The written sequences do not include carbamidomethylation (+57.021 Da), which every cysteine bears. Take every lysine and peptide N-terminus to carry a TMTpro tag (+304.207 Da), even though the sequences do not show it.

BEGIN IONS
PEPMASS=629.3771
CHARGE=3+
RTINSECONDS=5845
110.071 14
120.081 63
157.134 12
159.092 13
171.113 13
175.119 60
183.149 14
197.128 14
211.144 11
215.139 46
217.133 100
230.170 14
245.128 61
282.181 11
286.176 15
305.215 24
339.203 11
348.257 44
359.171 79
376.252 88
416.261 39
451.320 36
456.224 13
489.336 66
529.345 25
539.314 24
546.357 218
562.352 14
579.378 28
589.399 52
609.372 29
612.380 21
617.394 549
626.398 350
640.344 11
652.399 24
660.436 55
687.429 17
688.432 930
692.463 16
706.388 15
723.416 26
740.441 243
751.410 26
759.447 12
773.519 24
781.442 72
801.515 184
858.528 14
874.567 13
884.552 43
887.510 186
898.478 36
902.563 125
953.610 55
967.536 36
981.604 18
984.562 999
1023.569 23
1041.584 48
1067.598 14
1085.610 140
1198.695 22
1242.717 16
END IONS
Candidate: ALGAALTPFNPLAGLR (prob. 99%)
Chemical formula: C81[13C]7H145N21[15N]2O22
Calculated monoisotopic mass: 1885.1110 Da
Mass error: -0.8 ppm
Explained intensity: 90%
Cleavages seen: 13 of 15
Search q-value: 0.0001
Neutral mass: 1885.109 Da
Order not shown by the fragments: A13-L15
Interpreted peaks: 175.12: y1+, 416.26: y4+, 529.35: y5+, 626.40: y6+, 740.44: y7+, 887.51: y8+, 984.56: y9+, 1085.61: y10+, 1198.70: y11+, 376.25: b1+, 489.34: b2+, 546.36: b3+, 617.39: b4+, 688.43: b5+, 801.52: b6+, 902.56: b7+, 609.37: y6-NH3+, 723.42: y7-NH3+, 967.54: y9-NH3+, 1067.60: y10-H2O+, 884.55: b7-H2O+, 981.60: b8-H2O+, 1242.72: b10-H2O+, 348.26: a1+, 589.40: a4+, 660.44: a5+, 773.52: a6+, 874.57: a7+, 171.11: internal LG, 183.15: internal PL-CO, 197.13: internal LT-H2O, 211.14: internal PL, 215.14: internal LT, 217.13: internal PF-CO, 245.13: internal PF, 282.18: internal PLA, 286.18: internal ALT, 339.20: internal PLAG, 359.17: internal PFN, 456.22: internal PFNP, 640.34: internal PFNPLA, 120.08: F immonium, 305.22: intact tag

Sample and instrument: The sample comes from Rattus norvegicus. Conditions of this sample: material: hippocampus; time: aged (70 weeks old at start); tmt mix: ethanol gavage and water gavage rats; fraction: 3. The protease here was trypsin. The peptides were measured on Q Exactive HF.